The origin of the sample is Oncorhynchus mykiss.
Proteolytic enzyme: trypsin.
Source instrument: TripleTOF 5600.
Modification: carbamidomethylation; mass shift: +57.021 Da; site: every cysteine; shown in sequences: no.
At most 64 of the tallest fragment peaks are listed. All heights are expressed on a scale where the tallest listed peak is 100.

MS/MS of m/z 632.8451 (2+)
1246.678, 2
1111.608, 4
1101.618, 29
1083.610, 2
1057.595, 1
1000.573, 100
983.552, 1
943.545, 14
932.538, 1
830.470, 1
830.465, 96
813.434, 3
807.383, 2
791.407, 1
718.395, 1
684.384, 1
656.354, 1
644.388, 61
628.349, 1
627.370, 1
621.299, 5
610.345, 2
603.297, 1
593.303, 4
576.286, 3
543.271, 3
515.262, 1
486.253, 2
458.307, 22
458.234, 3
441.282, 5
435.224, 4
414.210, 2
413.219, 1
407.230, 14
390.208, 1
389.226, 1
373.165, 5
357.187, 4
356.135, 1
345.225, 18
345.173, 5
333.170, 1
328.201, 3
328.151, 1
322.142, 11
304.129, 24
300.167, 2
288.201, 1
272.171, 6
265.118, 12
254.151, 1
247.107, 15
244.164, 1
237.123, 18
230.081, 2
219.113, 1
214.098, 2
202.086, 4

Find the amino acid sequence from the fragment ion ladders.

Precursor m/z = 632.8451, charge = 2+, neutral mass = 1263.676 Da.

From the C-terminus, the y series, with water plus one proton (19.018) as its origin:
y2 288.201: +269.183 = a gap that could be L/I + R
y3 345.225: +57.024 = G
y4 458.307: +113.082 = L/I
y5 644.388: +186.081 = W
y6 830.465: +186.077 = W
y7 943.545: +113.080 = L/I
y8 1000.573: +57.028 = G
y9 1101.618: +101.045 = T
MH+ minus the last y ion: 163.06 = Y

b-ion ladder, read starting at the N-terminus, from a single proton (1.007):
b2 265.118: +264.111 = a gap that could be T + Y
b3 322.142: +57.024 = G
b4 435.224: +113.082 = L/I
b5 621.299: +186.075 = W
b6 807.383: +186.084 = W

These steps get as far as YTGLWWLG{269.183}, leaving the gaps open. L is written for L/I.

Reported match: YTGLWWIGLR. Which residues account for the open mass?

LR accounts for the 269.183 gap (calc. 269.185).
Calculated mass 1263.676 Da; observed 1263.676 Da.

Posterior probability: 99%
Annotation:
a2 237.12
b2-H2O 247.11
b2 265.12
y2 288.20
b3-H2O 304.13
b3 322.14
y3-NH3 328.20
internal WW-CO 345.17
y3 345.23
internal WW 373.17
y6-NH3++ 407.23
b4 435.22
y4-NH3 441.28
y4 458.31
internal LWW 486.25
internal GLWW 543.27
b5-H2O 603.30
b5 621.30
y5 644.39
b6 807.38
y6-NH3 813.43
y6 830.47
y7 943.55
y8-NH3 983.55
y8 1000.57
y9-H2O 1083.61
y9 1101.62